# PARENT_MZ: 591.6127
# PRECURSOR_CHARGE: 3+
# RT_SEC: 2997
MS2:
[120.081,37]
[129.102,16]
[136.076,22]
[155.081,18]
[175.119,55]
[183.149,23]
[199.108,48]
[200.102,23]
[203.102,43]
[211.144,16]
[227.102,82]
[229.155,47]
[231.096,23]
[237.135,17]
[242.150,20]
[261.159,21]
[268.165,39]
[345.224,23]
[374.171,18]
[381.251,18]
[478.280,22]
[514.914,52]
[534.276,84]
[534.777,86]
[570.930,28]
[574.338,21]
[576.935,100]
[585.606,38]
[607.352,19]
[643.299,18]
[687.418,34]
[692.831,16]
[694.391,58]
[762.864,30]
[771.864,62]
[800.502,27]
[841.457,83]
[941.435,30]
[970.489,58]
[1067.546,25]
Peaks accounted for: y1 +R at 175.119, y3 +LG at 345.224, y11++ at 643.299, y12++ +V at 692.831, y14++ +SA at 771.864, y14+++ at 514.914, b2 +TE at 231.096, y14-H2O++ at 762.864, a2 at 203.102, precursor-H2O+++ at 585.606
Likeliest peptide: TESAVSQMQSVIELGR and a calcium ion in place of two protons (+37.947 Da), position not fixed by the fragments
Conf.: 30%
Measured neutral mass: 1771.816 Da

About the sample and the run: Source species: Homo sapiens. The sample: strain: HBMEC (human brain microvascular endothelial cells). Enzymatic digestion was performed using trypsin. Setup: Q Exactive HF, HCD.